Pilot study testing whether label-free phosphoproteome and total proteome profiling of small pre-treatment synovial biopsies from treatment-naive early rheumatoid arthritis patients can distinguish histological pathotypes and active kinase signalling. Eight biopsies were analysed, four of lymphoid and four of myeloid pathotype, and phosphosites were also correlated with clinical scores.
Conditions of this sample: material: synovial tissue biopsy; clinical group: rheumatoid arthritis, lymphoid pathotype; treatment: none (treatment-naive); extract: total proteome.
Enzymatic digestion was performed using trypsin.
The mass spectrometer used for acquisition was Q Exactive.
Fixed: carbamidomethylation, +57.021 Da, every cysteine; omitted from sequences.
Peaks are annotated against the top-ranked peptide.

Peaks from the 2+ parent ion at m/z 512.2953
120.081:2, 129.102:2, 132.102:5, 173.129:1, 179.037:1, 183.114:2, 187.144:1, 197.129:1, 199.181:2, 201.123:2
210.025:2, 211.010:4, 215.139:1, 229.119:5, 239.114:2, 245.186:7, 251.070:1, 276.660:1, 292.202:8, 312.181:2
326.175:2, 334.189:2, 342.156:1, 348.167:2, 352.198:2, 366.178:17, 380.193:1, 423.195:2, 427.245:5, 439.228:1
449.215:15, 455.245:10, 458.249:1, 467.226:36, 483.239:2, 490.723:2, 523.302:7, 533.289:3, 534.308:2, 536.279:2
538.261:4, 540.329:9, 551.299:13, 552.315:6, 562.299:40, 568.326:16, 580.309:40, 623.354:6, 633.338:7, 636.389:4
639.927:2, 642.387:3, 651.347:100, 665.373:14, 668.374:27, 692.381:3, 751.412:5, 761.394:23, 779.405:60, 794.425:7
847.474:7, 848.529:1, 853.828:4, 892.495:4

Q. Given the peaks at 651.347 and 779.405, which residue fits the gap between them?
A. A difference of 128.058 is observed; it matches glutamine (Q), residue mass 128.059.

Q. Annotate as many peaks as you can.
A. 132.102 -> y1 +I; 245.186 -> y2 +L; 229.119 -> b2 +DI; 366.178 -> b3 +H; 467.226 -> b4 +T; 580.309 -> b5 +L; 651.347 -> b6 +A; 326.175 -> b6(2+); 779.405 -> b7 +Q; 892.495 -> b8 +L; 348.167 -> b3-H2O; 449.215 -> b4-H2O; 562.299 -> b5-H2O; 633.338 -> b6-H2O; 761.394 -> b7-H2O; 201.123 -> a2; 439.228 -> a4; 552.315 -> a5; 623.354 -> a6; 751.412 -> a7; 187.144 -> int(TL-CO); 197.129 -> int(TL-H2O); 215.139 -> int(TL); 239.114 -> int(HT); 334.189 -> int(IHT-H2O); 352.198 -> int(IHT)

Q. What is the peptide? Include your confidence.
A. DIHTLAQLI (very high)

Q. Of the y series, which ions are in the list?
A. y1 and y2.

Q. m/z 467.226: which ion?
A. m/z 467.226 is due to b4, that is, the first 4 residues (DIHT), charge 1+.

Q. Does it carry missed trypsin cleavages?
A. None were missed.

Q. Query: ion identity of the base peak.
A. The peak at m/z 651.347 belongs to b6, i.e. the first 6 residues (DIHTLA), charge 1+.